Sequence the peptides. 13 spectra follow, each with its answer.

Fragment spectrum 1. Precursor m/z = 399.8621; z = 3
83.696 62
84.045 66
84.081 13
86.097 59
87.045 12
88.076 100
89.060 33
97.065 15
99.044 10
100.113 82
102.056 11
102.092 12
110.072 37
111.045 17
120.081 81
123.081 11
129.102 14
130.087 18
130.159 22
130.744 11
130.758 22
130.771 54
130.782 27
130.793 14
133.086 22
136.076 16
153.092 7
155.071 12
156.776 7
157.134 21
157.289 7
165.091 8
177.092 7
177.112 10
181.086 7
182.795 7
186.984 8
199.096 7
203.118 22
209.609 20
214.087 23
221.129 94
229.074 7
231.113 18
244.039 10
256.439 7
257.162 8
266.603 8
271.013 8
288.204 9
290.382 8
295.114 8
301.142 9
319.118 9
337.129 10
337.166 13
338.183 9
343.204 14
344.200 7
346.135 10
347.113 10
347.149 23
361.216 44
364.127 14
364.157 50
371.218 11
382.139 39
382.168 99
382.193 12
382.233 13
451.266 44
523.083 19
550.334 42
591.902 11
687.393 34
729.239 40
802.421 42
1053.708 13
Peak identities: 86.097 (Imm-L/I) | 110.072 (Imm-H) | 120.081 (Imm-F) | 136.076 (Imm-Y) | 221.129 (a2) | 231.113 (b2-H2O) | 338.183 (y2) | 344.200 (y5++) | 451.266 (y3) | 550.334 (y4) | 687.393 (y5) | 802.421 (y6)
Match: TFM[Oxidation]DHVLRY
Probability: 0.99

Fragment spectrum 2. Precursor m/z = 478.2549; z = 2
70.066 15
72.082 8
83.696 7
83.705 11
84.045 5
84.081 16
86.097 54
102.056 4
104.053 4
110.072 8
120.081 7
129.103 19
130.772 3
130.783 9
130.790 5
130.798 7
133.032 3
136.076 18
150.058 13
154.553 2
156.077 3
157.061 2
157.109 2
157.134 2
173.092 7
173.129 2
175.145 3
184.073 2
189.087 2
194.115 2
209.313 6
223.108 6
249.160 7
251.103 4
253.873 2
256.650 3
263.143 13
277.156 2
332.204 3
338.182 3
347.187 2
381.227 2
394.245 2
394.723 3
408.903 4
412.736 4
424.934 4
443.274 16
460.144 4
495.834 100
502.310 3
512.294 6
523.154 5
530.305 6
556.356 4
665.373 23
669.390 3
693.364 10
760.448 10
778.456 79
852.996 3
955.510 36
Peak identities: 84.081 (Imm-K-NH3) | 86.097 (Imm-L/I) | 104.053 (Imm-M) | 136.076 (Imm-Y) | 150.058 (y1) | 256.650 (b5-H2O++) | 263.143 (y2) | 338.182 (b6-H2O++) | 347.187 (b6++) | 394.723 (b7-H2O++) | 443.274 (b4) | 502.310 (a5) | 512.294 (b5-H2O) | 530.305 (b5) | 665.373 (a6) | 693.364 (b6)
Match: RTGKSYLM
Probability: 0.95

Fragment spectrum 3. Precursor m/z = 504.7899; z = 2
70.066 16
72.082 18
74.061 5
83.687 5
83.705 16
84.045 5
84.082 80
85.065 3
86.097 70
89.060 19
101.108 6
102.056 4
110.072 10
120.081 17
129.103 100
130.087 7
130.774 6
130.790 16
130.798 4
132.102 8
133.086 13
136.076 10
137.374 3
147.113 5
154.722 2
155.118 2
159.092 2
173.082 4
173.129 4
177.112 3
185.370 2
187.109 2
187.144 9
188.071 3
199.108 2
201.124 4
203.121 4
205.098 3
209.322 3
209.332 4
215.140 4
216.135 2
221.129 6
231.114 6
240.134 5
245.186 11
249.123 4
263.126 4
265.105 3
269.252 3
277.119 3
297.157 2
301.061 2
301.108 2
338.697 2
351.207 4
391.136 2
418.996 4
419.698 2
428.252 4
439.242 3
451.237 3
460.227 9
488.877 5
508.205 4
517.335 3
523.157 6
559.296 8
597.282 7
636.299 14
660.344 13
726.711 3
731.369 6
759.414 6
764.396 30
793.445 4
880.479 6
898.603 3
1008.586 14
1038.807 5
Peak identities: 84.045 (Imm-E-H2O) | 84.082 (Imm-K-NH3) | 86.097 (Imm-L/I) | 101.108 (a1) | 102.056 (Imm-E) | 132.102 (y1) | 136.076 (Imm-Y) | 199.108 (b2-NH3) | 216.135 (b2) | 245.186 (y2) | 351.207 (a3) | 428.252 (internal GEKI) | 439.242 (b8++) | 636.299 (b6) | 764.396 (b7) | 793.445 (y7) | 880.479 (y8)
Match: KSYAGEKIL
Probability: 0.95

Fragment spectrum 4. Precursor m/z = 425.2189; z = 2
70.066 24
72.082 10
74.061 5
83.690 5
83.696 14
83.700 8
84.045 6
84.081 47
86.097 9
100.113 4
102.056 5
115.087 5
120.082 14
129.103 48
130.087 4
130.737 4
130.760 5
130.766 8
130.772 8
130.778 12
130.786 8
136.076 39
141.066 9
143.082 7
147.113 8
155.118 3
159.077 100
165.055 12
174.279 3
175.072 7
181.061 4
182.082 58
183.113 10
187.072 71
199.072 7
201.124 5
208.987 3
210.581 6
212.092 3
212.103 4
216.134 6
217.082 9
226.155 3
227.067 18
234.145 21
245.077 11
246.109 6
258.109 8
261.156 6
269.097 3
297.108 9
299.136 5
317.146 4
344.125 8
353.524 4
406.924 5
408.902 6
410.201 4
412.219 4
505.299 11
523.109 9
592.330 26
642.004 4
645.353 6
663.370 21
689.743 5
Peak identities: 74.061 (Imm-T) | 84.081 (Imm-K-NH3) | 86.097 (Imm-L/I) | 129.103 (y1-H2O) | 130.087 (y1-NH3) | 147.113 (y1) | 159.077 (a2) | 187.072 (b2) | 216.134 (y2-H2O) | 234.145 (y2) | 246.109 (internal SGT) | 258.109 (b3) | 317.146 (internal ASGT) | 505.299 (y5) | 592.330 (y6) | 645.353 (y7-H2O) | 663.370 (y7)
Match: DAASGTISK
Probability: 0.99

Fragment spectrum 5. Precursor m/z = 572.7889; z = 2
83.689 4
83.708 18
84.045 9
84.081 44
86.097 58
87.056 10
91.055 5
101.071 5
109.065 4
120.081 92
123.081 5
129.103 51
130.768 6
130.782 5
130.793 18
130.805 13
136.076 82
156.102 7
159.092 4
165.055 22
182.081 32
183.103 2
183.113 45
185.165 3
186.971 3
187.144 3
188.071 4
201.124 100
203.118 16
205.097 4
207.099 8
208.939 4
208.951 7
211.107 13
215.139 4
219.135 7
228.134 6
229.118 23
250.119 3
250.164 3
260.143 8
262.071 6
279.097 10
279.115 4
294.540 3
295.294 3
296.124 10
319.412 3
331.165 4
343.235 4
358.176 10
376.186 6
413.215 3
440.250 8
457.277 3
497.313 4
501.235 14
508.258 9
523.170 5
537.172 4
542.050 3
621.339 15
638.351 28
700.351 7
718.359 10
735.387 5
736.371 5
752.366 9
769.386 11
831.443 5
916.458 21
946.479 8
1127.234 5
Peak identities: 84.045 (Imm-E-H2O) | 84.081 (Imm-K-NH3) | 86.097 (Imm-L/I) | 87.056 (Imm-N) | 120.081 (Imm-F) | 136.076 (Imm-Y) | 182.081 (y1) | 187.144 (internal TL-CO) | 201.124 (a2) | 211.107 (b2-H2O) | 215.139 (internal TL) | 228.134 (internal LN) | 229.118 (b2) | 260.143 (internal MK) | 279.097 (y2-NH3) | 279.115 (internal FM) | 296.124 (y2) | 343.235 (internal KTL) | 358.176 (b3-H2O) | 376.186 (b3) | 457.277 (internal KTLN) | 508.258 (internal FMKT) | 638.351 (y5) | 718.359 (b6-H2O) | 736.371 (b6) | 752.366 (y6-NH3) | 769.386 (y6) | 831.443 (b7-H2O) | 916.458 (y7)
Match: EVFMKTLNY
Probability: 0.99

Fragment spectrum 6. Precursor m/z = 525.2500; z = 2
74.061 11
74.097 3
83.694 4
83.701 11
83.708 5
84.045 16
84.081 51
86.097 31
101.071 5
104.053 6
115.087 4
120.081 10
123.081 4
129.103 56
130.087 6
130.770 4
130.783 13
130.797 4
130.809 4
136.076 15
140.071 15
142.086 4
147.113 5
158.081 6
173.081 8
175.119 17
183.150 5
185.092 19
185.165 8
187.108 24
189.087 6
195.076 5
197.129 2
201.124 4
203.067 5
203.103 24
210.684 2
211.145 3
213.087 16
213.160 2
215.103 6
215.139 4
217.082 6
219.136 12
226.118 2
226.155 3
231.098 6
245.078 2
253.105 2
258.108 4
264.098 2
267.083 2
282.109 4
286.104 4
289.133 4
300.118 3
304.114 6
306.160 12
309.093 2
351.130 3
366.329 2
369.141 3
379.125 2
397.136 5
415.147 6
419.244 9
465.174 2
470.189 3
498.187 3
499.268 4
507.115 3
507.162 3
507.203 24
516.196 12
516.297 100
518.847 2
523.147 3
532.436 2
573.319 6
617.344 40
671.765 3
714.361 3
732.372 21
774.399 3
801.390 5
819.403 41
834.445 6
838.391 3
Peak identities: 74.061 (Imm-T) | 84.045 (Imm-E-H2O) | 86.097 (Imm-L/I) | 104.053 (Imm-M) | 175.119 (y1) | 183.150 (internal PI-CO) | 189.087 (internal TS) | 203.067 (internal SD) | 203.103 (a2) | 211.145 (internal PI) | 213.087 (b2-H2O) | 217.082 (internal DT) | 231.098 (b2) | 286.104 (internal TSD-H2O) | 289.133 (y2-NH3) | 300.118 (b3-H2O) | 304.114 (internal TSD) | 306.160 (y2) | 415.147 (b4-H2O) | 419.244 (y3) | 499.268 (y4-NH3) | 516.196 (b5-H2O) | 516.297 (y4) | 617.344 (y5) | 714.361 (y6-H2O) | 732.372 (y6) | 801.390 (y7-H2O) | 819.403 (y7)
Match: ETSDTPIMR
Probability: 0.99

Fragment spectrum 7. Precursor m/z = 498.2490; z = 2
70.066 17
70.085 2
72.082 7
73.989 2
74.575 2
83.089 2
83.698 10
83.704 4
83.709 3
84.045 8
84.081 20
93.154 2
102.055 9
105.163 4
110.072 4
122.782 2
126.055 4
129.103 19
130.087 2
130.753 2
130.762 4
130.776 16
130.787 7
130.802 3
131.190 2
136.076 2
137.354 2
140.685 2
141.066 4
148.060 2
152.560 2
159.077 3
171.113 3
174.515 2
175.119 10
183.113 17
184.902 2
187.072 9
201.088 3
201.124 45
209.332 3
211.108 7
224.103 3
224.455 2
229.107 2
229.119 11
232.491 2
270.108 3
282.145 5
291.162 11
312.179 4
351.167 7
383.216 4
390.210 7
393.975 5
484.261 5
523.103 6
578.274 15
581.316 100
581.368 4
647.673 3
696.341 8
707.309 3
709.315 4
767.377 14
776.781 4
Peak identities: 70.066 (Imm-P) | 72.082 (Imm-V) | 84.045 (Imm-E-H2O) | 102.055 (a1) | 110.072 (Imm-H) | 159.077 (internal AD-CO) | 171.113 (internal VA) | 175.119 (y1) | 187.072 (internal AD) | 201.124 (a2) | 211.108 (b2-H2O) | 229.119 (b2) | 282.145 (b3-H2O) | 291.162 (y5++) | 312.179 (y2) | 383.216 (y3) | 484.261 (y4) | 581.316 (y5) | 696.341 (y6) | 767.377 (y7)
Match: EVADPTAHR
Probability: 0.99

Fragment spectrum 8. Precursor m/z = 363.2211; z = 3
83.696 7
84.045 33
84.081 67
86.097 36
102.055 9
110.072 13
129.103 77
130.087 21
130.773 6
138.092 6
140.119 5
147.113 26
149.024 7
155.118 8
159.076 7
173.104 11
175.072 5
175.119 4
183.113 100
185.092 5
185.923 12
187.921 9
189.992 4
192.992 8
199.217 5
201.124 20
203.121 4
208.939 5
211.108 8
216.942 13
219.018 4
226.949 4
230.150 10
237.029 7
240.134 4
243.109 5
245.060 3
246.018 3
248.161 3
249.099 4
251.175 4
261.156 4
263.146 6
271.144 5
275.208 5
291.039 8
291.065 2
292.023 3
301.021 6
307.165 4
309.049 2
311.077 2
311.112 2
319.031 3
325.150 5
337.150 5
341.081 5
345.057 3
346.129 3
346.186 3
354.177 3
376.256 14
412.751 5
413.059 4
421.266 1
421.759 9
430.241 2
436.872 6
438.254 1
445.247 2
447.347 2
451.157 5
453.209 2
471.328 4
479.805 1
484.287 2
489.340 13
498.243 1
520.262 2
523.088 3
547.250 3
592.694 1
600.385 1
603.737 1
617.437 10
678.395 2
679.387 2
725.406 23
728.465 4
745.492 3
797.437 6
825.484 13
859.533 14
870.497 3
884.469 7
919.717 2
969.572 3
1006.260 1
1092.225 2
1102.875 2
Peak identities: 84.045 (Imm-E-H2O) | 84.081 (Imm-K-NH3) | 86.097 (Imm-L/I) | 102.055 (a1) | 129.103 (y1-H2O) | 130.087 (y1-NH3) | 147.113 (y1) | 201.124 (a2) | 211.108 (b2-H2O) | 275.208 (y2) | 325.150 (b3-H2O) | 376.256 (y3) | 421.266 (y7-H2O++) | 421.759 (y7-NH3++) | 453.209 (b4-H2O) | 471.328 (y4-H2O) | 479.805 (y8++) | 484.287 (internal NQKL) | 489.340 (y4) | 617.437 (y5) | 728.465 (y6-NH3) | 745.492 (y6) | 859.533 (y7)
Match: EVNQKLTKK
Probability: 0.99

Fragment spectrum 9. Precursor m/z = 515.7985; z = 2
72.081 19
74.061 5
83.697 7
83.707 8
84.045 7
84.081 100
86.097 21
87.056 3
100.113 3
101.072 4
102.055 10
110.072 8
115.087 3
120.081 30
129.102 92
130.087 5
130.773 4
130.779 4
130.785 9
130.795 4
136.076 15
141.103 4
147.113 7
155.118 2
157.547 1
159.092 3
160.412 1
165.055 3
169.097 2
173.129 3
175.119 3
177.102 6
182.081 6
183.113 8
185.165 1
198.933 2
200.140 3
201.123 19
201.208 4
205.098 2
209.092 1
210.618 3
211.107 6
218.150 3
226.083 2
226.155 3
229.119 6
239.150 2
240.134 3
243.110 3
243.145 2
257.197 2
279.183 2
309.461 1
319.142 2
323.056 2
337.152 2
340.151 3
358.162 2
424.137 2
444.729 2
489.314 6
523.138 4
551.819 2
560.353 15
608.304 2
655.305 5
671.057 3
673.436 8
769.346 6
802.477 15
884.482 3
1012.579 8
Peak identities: 72.081 (Imm-V) | 84.045 (Imm-E-H2O) | 84.081 (Imm-K-NH3) | 86.097 (Imm-L/I) | 102.055 (a1) | 129.102 (y1-H2O) | 130.087 (y1-NH3) | 147.113 (y1) | 201.123 (a2) | 211.107 (b2-H2O) | 229.119 (b2) | 340.151 (b3-H2O) | 358.162 (b3) | 489.314 (y4) | 560.353 (y5) | 673.436 (y6) | 802.477 (y7) | 884.482 (b8)
Match: EVELASRVK
Probability: 0.99

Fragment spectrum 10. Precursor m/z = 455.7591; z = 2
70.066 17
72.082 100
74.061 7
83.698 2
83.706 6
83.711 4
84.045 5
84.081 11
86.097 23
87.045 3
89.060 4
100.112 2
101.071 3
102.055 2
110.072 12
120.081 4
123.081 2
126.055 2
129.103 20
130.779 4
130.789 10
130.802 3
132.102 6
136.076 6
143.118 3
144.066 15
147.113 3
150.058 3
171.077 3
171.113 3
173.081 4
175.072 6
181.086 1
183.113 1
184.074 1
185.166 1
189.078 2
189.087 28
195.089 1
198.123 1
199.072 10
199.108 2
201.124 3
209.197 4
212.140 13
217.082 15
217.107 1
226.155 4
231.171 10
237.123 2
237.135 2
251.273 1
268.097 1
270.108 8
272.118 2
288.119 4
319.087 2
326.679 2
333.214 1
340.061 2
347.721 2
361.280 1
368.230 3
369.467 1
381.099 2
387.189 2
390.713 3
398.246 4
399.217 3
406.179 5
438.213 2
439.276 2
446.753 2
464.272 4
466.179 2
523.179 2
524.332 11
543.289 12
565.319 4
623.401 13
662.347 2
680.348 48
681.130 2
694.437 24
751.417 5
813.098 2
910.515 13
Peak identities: 72.082 (Imm-V) | 74.061 (Imm-T) | 86.097 (Imm-L/I) | 110.072 (Imm-H) | 132.102 (y1) | 143.118 (internal AV-CO) | 171.113 (internal AV) | 189.087 (a2) | 199.072 (b2-H2O) | 217.082 (b2) | 231.171 (y2) | 237.135 (internal HV) | 270.108 (b3-H2O) | 288.119 (b3) | 347.721 (y6++) | 368.230 (y3) | 387.189 (b4) | 398.246 (y7++) | 446.753 (p-H2O++) | 464.272 (internal AVRH) | 524.332 (y4) | 543.289 (b5) | 623.401 (y5) | 680.348 (b6) | 694.437 (y6) | 910.515 (p)
Match: DTAVRHVL
Probability: 0.99

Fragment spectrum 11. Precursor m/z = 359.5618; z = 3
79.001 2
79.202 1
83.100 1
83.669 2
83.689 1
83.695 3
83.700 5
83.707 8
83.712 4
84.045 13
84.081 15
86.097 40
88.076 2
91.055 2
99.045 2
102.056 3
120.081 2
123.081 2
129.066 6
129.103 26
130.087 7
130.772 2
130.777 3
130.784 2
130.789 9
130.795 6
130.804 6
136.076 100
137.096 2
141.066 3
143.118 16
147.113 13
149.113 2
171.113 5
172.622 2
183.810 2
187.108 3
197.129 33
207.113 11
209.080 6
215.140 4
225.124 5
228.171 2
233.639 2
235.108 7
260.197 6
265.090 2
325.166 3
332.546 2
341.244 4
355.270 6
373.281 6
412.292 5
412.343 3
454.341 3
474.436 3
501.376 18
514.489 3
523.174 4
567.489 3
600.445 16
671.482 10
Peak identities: 84.045 (Imm-E-H2O) | 84.081 (Imm-K-NH3) | 86.097 (Imm-L/I) | 102.056 (a1) | 129.103 (y1-H2O) | 130.087 (y1-NH3) | 136.076 (Imm-Y) | 143.118 (internal AV-CO) | 147.113 (y1) | 171.113 (internal AV) | 207.113 (internal YA-CO) | 215.140 (a2) | 225.124 (b2-H2O) | 228.171 (internal VK) | 235.108 (internal YA) | 260.197 (y2) | 355.270 (y3-H2O) | 373.281 (y3) | 412.292 (internal AVKI) | 454.341 (internal VKIL) | 501.376 (y4) | 600.445 (y5) | 671.482 (y6)
Match: ELYAVKILK
Probability: 0.99

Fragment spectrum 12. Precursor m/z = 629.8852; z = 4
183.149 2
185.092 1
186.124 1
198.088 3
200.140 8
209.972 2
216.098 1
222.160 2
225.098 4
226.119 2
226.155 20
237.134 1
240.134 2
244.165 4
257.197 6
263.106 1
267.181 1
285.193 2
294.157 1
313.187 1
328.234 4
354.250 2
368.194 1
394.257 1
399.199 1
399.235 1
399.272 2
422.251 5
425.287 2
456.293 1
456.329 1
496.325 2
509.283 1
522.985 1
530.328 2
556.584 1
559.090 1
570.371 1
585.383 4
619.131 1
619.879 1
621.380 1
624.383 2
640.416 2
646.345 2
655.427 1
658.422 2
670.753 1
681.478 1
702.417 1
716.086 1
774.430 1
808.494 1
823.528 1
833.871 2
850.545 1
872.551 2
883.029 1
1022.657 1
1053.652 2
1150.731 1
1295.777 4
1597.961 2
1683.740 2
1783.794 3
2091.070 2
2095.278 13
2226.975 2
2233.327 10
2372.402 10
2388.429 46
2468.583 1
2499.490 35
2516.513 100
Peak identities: 186.124 (b2) | 226.155 (y2-H2O) | 244.165 (y2) | 257.197 (a3) | 267.181 (b3-H2O) | 285.193 (b3) | 294.157 (internal GVH) | 394.257 (a4) | 422.251 (b4) | 509.283 (b5) | 646.345 (b6) | 774.430 (b7) | 808.494 (b14++) | 1597.961 (b14-H2O) | 2095.278 (y17) | 2388.429 (y20) | 2516.513 (p)
Match: KGVHSHKKKKIRTSPTFRRPK
Probability: 0.90

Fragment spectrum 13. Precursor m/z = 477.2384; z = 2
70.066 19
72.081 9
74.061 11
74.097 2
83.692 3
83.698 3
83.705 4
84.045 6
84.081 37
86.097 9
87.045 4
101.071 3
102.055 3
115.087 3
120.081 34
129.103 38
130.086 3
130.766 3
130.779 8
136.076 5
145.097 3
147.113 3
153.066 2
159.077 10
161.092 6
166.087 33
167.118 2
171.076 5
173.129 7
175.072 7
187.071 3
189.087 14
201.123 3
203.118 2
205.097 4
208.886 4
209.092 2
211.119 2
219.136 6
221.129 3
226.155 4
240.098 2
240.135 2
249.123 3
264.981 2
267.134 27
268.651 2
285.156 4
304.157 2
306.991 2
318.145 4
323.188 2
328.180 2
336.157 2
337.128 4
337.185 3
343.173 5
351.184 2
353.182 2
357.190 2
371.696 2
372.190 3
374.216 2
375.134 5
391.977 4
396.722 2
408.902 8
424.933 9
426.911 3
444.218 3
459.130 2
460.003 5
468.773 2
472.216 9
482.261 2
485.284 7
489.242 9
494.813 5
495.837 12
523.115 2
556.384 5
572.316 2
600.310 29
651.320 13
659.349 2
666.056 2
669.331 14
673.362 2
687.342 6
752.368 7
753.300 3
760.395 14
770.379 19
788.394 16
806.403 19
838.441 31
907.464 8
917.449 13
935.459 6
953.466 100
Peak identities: 74.061 (Imm-T) | 84.045 (Imm-E-H2O) | 84.081 (Imm-K-NH3) | 102.055 (Imm-E) | 120.081 (Imm-F) | 159.077 (a2) | 166.087 (y1) | 187.071 (b2) | 249.123 (y2-H2O) | 267.134 (y2) | 336.157 (y3-H2O) | 343.173 (b3) | 357.190 (internal ARE) | 444.218 (a4) | 472.216 (b4) | 482.261 (y4) | 485.284 (internal AREK) | 572.316 (a5) | 600.310 (b5) | 659.349 (a6) | 669.331 (b6-H2O) | 687.342 (b6) | 760.395 (a7) | 770.379 (b7-H2O) | 788.394 (b7) | 838.441 (y7) | 953.466 (p)
Match: DAREKSTF
Probability: 0.99

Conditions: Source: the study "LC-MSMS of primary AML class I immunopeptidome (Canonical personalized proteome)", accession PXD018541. The biological material was derived from Homo sapiens. About 98 million thawed leukemic blasts were snap-frozen. MHC class I peptides were immunopurified and analysed by label-free LC-MS/MS on a Q Exactive HF, mostly in two technical replicates per sample. No digest: the peptides were measured without adding a protease. Acquired on Q Exactive HF.